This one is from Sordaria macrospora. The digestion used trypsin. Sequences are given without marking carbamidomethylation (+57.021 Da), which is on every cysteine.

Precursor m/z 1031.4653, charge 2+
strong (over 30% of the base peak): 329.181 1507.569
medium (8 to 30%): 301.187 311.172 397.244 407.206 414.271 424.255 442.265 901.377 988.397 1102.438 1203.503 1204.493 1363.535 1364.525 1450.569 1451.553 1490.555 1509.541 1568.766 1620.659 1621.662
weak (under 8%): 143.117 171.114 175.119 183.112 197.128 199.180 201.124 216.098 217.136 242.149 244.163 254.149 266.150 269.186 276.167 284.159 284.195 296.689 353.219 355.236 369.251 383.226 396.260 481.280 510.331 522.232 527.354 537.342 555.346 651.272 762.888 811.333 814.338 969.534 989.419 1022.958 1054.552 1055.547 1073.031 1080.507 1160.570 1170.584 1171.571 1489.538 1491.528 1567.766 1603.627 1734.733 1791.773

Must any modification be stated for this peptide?
The answer is no.

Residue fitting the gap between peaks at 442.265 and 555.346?
The residue mass of leucine or isoleucine (L/I) is 113.084, which matches the gap of 113.081.

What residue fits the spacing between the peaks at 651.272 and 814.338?
Spacing 163.066 -> tyrosine (Y), residue mass 163.063.

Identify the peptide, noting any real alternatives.
LSAGLIGSCTNSSYEDMTR
Probability: 0.99

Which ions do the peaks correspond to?
y1 = 175.119, y2 = 276.167, y3 = 407.206, y4 = 522.232, y5 = 651.272, y6 = 814.338, y7 = 901.377, y8 = 988.397, y9 = 1102.438, y10 = 1203.503, y11 = 1363.535, y12 = 1450.569, y13 = 1507.569, y14 = 1620.659, b2 = 201.124, b4 = 329.181, b5 = 442.265, b6 = 555.346, y13-NH3 = 1490.555, y14-NH3 = 1603.627, b2-H2O = 183.112, b3-H2O = 254.149, b4-H2O = 311.172, b5-H2O = 424.255, b6-H2O = 537.342, a3 = 244.163, a4 = 301.187, a5 = 414.271, a6 = 527.354, p-NH3++ = 1022.958, int. GL-CO = 143.117, int. GL = 171.114, int. TN = 216.098, int. AGL = 242.149, int. GLI = 284.195, int. AGLI = 355.236, y14 iso1 = 1621.662

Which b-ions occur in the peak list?
b2, b4, b5 and b6.

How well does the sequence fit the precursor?
Computed m/z 1031.4644, giving +0.8 ppm error.

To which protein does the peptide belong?
Aconitate hydratase, mitochondrial (SMACR_05601, A0A8S8ZDA9), residues 402 to 420.

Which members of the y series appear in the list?
y1, y2, y3, y4, y5, y6, y7, y8, y9, y10, y11, y12, y13 and y14.